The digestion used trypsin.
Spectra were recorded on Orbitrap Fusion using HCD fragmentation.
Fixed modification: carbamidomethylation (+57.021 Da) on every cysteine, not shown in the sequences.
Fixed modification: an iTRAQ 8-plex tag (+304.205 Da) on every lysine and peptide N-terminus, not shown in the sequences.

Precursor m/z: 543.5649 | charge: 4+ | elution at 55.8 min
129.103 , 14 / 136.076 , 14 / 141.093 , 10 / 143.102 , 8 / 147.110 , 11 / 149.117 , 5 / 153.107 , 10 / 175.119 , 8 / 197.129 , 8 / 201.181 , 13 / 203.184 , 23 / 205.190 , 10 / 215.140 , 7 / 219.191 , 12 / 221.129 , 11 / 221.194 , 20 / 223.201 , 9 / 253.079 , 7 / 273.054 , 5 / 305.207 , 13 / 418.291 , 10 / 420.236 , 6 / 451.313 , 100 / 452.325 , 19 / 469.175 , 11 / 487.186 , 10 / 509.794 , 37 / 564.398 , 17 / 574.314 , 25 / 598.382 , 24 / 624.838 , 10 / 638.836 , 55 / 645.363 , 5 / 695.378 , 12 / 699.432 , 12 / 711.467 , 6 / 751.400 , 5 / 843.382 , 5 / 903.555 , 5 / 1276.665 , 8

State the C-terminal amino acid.
Lysine, written K.

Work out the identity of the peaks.
y1 +K: 451.313
y2 +L: 564.398
y3 +F: 711.467
b5: 903.555
b6++ +N[Deamidated]: 509.794
b7++ +E: 574.314
b8 +E: 1276.665
b8++: 638.836
b9++ +I: 695.378

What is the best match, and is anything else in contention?
1) RIESLN[Deamidated]EEIAFLK (98%)

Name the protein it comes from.
Desmin (DES, P02540), residues 229 to 241; the same sequence is also encoded elsewhere (other genes: 1).

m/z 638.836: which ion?
mz=638.836; ion=b8++; description=the first 8 residues (RIESLNEE), charge 2+